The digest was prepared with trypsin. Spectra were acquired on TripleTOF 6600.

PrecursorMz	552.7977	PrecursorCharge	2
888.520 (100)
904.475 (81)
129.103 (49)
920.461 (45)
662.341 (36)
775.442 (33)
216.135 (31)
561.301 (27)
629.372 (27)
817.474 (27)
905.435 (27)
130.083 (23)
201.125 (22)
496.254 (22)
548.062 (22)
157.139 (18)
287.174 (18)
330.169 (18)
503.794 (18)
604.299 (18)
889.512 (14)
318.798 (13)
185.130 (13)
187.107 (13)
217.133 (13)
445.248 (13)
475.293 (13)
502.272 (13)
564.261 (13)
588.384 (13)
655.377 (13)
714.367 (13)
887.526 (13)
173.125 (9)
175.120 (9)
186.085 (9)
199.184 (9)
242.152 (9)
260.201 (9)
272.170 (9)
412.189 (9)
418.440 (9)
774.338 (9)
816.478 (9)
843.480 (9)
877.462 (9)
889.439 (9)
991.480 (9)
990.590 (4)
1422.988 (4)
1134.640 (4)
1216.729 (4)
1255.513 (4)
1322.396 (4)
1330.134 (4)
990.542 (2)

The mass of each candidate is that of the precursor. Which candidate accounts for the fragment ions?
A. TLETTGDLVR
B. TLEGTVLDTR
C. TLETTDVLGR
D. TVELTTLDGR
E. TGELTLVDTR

Option D. Match counts for b and y ions: 2 for A, 2 for B, 2 for C, 8 for D and 3 for E.

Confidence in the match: confident
Explained peaks:
| m/z | ion |
|---|---|
| 175.120 | y1 |
| 561.301 | y5 |
| 662.341 | y6 |
| 775.442 | y7 |
| 904.475 | y8 |
| 502.272 | y9++ |
| 201.125 | b2 |
| 330.169 | b3 |
| 173.125 | a2 |